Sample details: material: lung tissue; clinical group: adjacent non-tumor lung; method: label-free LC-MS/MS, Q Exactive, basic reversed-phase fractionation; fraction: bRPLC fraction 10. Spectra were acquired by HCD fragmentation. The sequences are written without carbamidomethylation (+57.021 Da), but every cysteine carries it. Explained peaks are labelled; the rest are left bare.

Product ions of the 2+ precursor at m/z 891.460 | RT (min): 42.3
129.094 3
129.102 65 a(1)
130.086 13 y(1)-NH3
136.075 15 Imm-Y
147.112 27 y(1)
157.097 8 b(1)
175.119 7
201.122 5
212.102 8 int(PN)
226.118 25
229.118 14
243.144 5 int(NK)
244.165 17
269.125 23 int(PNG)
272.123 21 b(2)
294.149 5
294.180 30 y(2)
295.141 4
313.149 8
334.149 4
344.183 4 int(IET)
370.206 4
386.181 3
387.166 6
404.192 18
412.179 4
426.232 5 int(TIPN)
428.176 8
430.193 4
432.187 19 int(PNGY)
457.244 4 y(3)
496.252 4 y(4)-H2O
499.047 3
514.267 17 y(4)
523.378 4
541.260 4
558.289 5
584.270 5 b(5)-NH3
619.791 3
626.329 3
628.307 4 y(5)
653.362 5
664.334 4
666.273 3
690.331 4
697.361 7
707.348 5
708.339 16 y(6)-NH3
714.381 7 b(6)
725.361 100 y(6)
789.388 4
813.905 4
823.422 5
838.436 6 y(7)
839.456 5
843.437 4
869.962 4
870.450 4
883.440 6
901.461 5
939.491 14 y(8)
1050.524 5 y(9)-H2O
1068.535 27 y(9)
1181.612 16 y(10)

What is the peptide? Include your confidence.
[+43.0058]-LDSNKIETIPNGYFK
Match probability: 99%